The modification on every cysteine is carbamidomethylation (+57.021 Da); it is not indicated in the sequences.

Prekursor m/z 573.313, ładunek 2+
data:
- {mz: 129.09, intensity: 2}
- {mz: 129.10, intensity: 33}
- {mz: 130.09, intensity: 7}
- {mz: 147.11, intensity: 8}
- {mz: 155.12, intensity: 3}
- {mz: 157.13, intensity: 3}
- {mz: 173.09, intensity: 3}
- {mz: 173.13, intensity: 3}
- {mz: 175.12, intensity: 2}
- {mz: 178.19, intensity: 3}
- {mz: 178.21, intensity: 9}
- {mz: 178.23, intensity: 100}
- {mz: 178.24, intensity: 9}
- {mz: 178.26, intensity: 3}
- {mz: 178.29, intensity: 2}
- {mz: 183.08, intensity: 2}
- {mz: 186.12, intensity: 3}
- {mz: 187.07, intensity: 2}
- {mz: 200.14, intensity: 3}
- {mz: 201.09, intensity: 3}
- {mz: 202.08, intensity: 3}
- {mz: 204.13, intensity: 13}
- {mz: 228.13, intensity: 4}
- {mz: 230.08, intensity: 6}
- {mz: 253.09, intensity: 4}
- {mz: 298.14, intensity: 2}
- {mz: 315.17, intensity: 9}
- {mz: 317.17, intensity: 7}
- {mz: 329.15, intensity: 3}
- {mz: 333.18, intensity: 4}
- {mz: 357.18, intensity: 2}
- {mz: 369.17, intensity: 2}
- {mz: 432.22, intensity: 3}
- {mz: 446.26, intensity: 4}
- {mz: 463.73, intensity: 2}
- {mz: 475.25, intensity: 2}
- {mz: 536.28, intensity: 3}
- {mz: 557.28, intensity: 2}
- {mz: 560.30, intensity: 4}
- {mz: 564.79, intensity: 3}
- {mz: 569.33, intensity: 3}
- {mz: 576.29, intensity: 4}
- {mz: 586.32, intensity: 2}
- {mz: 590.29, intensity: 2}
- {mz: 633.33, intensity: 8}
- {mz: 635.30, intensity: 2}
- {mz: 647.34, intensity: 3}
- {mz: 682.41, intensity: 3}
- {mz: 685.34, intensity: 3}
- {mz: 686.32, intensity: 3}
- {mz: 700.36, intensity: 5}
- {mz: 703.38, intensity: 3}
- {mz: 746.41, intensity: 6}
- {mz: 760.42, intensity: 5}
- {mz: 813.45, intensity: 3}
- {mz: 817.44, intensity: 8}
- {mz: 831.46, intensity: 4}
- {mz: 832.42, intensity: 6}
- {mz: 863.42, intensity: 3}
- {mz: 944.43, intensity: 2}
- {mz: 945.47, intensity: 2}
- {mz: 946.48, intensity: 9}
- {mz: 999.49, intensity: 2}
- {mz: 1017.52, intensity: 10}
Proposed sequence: KADASLNLEGK (confidence 0.99)
Theoretical neutral mass: 1144.6088 Da
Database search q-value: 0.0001
Residues whose order the peaks leave open: S5-L6
Peak labels:
* 129.10 = y1-H2O
* 204.13 = y2
* 1017.52 = y10
* 315.17 = b3
* 946.48 = y9
* 147.11 = y1
* 130.09 = y1-NH3
* 760.42 = y7
* 700.36 = b7
* 560.30 = y5
* 333.18 = y3
* 446.26 = y4
* 831.46 = y8
* 564.79 = p-NH3++
* 186.12 = y2-H2O
* 200.14 = b2
* 813.45 = b8
* 298.14 = b3-NH3
* 586.32 = b6
* 357.18 = int(NLE)

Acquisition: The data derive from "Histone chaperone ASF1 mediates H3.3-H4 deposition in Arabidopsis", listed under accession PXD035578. The sample is from Arabidopsis thaliana. Sample conditions: strain: Col-0; method: IP-MS, 140 min gradient, Orbitrap. The protease used was trypsin. Fragment ions were generated by HCD.